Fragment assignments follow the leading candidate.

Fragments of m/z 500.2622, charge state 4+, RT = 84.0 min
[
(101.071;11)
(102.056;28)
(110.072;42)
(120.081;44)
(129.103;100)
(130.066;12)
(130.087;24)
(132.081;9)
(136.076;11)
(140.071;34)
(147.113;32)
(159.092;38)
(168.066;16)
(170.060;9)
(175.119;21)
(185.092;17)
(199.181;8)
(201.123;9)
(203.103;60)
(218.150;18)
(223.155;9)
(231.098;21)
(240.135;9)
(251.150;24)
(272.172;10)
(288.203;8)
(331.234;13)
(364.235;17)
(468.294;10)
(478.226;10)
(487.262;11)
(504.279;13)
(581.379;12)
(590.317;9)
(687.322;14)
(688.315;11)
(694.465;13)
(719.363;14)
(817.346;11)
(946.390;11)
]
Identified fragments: 147.113 [y1 +K], 218.150 [y2 +A], 331.234 [y3 +L], 468.294 [y4 +H], 581.379 [y5 +L], 694.465 [y6 +L], 231.098 [b2 +TE], 129.103 [y1-H2O], 130.087 [y1-NH3], 201.123 [y2-NH3], 203.103 [a2], 364.235 [int LLH], 102.056 [immonium E], 110.072 [immonium H], 159.092 [immonium W]
Shortlist:
  TEWSREEEEKLLHLAK	90%
Backbone bonds with an ion: 7 of 15
Protein: Cell division cycle 5-like protein (CDC5L, Q99459)
Precursor neutral mass: 1997.020 Da

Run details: The sample derives from Homo sapiens. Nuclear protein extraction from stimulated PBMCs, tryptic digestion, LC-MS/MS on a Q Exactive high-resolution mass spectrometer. Sample details: material: peripheral blood mononuclear cells; treatment: inflammatory stimulation; extract: nuclear proteins; method: Q Exactive LC-MS/MS. Proteins were cut into peptides with trypsin. Frag. method: HCD.